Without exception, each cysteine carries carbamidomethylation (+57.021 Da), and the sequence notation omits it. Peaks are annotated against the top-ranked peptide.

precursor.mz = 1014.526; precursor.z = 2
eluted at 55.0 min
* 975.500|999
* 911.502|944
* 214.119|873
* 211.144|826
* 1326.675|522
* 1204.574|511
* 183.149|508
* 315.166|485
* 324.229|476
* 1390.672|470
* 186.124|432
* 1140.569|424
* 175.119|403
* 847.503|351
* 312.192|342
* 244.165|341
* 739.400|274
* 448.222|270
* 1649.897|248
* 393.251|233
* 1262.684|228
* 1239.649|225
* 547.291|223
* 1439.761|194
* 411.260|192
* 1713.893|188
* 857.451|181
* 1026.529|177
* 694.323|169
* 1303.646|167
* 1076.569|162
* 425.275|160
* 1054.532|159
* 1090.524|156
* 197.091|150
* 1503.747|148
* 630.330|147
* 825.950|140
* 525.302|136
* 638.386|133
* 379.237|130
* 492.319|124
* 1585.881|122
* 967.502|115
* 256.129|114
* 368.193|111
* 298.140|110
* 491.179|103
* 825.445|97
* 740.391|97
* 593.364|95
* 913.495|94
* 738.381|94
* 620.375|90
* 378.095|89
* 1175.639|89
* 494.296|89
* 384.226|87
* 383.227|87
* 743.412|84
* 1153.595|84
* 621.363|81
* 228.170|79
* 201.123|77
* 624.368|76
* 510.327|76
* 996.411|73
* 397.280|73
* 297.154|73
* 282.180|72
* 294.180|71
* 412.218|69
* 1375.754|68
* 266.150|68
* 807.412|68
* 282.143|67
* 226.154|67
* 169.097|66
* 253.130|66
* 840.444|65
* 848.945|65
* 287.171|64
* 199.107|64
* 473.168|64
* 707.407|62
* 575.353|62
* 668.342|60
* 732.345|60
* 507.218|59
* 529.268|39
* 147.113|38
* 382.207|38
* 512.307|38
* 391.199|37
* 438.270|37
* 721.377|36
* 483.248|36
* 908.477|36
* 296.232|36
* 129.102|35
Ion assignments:
147.113,y1
244.165,y2
391.199,y3
448.222,y4
547.291,y5
694.323,y6
807.412,y7
975.500,y9
1090.524,y10
1204.574,y11
1303.646,y12
1390.672,y13
1503.747,y14
1713.893,y16
857.451,y16++
214.119,b2
315.166,b3
412.218,b4
525.302,b5
638.386,b6
129.102,y1-H2O
226.154,y2-H2O
630.330,y6-CH4SO
743.412,y7-CH4SO
911.502,y9-CH4SO
1026.529,y10-CH4SO
1140.569,y11-CH4SO
1326.675,y13-CH4SO
1439.761,y14-CH4SO
1649.897,y16-CH4SO
825.445,y16-CH4SO++
848.945,y16-NH3++
197.091,b2-NH3
297.154,b3-H2O
298.140,b3-NH3
620.375,b6-H2O
621.363,b6-NH3
707.407,b7-H2O
186.124,a2
287.171,a3
384.226,a4
282.180,int. PAL
294.180,int. TPI-H2O
312.192,int. TPI
324.229,int. PIL
411.260,int. VTPI
425.275,int. TPIL
510.327,int. PILSV
624.368,int. PILSVN
825.950,y16-CH4SO++ iso1
Possible identities:
  NVTPILSVNDPALM(+15.99)VGM(+15.99)PK - very strong, 99%
Mods: oxidation on M14 and oxidation on M17 | Formula: C88H150N22O28S2 | Monoisotopic mass: 2027.0431 Da | Cleavages seen: 16 of 18 | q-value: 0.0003 | Measured neutral mass: 2027.037 Da | Order not fixed by the main ion series: N1-V2, P11-A12

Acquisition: For digestion, trypsin was used. Peptides were fragmented with HCD and the spectra were recorded on Q Exactive Plus.